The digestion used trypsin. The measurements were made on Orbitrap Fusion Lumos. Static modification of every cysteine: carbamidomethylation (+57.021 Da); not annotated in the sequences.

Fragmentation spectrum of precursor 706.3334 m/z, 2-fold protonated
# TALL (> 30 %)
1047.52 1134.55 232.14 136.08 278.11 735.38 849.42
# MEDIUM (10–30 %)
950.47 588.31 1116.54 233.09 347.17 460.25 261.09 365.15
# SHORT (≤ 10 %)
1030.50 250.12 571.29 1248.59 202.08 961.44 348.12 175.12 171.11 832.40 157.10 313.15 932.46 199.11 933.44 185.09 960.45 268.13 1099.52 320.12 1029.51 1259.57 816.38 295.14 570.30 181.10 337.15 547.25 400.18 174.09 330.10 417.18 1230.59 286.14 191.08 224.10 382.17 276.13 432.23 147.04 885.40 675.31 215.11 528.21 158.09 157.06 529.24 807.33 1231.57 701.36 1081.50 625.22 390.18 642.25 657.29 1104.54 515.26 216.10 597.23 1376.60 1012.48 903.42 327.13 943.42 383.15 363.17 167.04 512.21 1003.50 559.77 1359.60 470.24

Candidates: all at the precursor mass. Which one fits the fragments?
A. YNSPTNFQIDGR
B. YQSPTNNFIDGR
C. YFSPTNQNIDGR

YNSPTNFQIDGR, option A. Tally of matched b and y ions: 13 for A, 5 for B and 6 for C.

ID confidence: high, 99%
Peak annotations: 175.12 y1, 232.14 y2, 347.17 y3, 460.25 y4, 588.31 y5, 735.38 y6, 849.42 y7, 950.47 y8, 1047.52 y9, 1134.55 y10, 1248.59 y11, 278.11 b2, 365.15 b3, 158.09 y1-NH3, 215.11 y2-NH3, 570.30 y5-H2O, 571.29 y5-NH3, 832.40 y7-NH3, 932.46 y8-H2O, 933.44 y8-NH3, 1029.51 y9-H2O, 1030.50 y9-NH3, 515.26 y9-H2O++, 1116.54 y10-H2O, 1230.59 y11-H2O, 1231.57 y11-NH3, 261.09 b2-NH3, 348.12 b3-NH3, 807.33 b7-NH3, 250.12 a2, 337.15 a3, 157.10 internal-SP-CO, 171.11 internal-PT-CO, 174.09 internal-NS-CO, 181.10 internal-PT-H2O, 185.09 internal-SP, 199.11 internal-PT, 202.08 internal-NS, 216.10 internal-TN, 268.13 internal-SPT-H2O, 276.13 internal-FQ, 286.14 internal-SPT, 295.14 internal-PTN-H2O, 313.15 internal-PTN, 363.17 internal-TNF, 390.18 internal-NFQ, 400.18 internal-NSPT, 701.36 internal-PTNFQI, 136.08 Y immonium